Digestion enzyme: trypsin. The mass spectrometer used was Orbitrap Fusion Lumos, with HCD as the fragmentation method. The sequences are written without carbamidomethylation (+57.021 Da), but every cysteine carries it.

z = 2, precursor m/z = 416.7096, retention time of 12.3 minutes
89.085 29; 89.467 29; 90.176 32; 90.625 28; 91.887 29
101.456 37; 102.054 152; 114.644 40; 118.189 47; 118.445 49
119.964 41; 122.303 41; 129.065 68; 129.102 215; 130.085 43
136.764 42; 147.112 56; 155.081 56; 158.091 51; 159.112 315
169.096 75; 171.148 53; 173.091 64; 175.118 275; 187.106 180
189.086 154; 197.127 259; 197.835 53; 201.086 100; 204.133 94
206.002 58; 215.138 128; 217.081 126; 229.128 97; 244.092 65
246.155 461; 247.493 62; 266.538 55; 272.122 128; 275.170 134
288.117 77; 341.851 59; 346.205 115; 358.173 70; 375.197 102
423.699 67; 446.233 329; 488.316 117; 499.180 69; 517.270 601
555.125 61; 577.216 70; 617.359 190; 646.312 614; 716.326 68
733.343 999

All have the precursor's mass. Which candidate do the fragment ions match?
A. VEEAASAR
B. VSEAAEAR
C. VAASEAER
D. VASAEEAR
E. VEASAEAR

Chosen: B (VSEAAEAR). How many b and y ions does each candidate match? 3 for A, 8 for B, 3 for C, 4 for D and 5 for E.

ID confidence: 99%
Fragment assignments: 733.343 y7; 646.312 y6; 517.270 y5; 246.155 y2; 446.233 y4; 159.112 a2; 175.118 y1; 187.106 b2; 189.086 internal-SE-CO; 102.054 imm. E; 272.122 internal-EAA; 217.081 internal-SE; 375.197 y3; 201.086 internal-EA; 229.128 y2-NH3; 288.117 internal-SEA; 169.096 b2-H2O; 358.173 y3-NH3; 173.091 internal-EA-CO; 158.091 y1-NH3